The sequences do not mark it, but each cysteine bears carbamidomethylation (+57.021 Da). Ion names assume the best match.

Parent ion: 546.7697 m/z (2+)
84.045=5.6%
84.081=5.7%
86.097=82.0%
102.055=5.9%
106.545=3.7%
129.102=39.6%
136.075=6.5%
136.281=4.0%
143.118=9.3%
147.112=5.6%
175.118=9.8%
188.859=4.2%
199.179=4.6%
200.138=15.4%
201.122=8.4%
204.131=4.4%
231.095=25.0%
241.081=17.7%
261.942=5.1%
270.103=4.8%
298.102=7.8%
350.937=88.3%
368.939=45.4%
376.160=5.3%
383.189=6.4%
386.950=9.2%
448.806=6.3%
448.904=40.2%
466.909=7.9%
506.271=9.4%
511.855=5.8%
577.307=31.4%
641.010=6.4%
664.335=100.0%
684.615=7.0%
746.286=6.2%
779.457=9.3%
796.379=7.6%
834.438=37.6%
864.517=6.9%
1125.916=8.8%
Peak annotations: immonium E-H2O at 84.045, immonium L/I at 86.097, a1 at 102.055, y1 at 175.118, LS internal at 201.122, a2 at 231.095, b2-H2O at 241.081, b3-H2O at 298.102, y2-NH3 at 376.160, y3 at 506.271, y4 at 577.307, y5 at 664.335, y7 at 834.438
Match: EEGLSALW[+31.9898]R
Match probability: 90%
PTMs: dioxidation on W8; Monoisotopic mass: 1091.5247 Da; Precursor mass error: +0.1 ppm; Bond coverage: 5 of 8; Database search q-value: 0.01; Measured neutral mass: 1091.525 Da; Residues the ladder does not order: G3-L4, L7-W8

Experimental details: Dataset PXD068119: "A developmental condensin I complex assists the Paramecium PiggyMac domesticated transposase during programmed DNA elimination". Derived from Paramecium tetraurelia. Proteins were digested with trypsin. Mass spectrometer used: timsTOF Pro 2.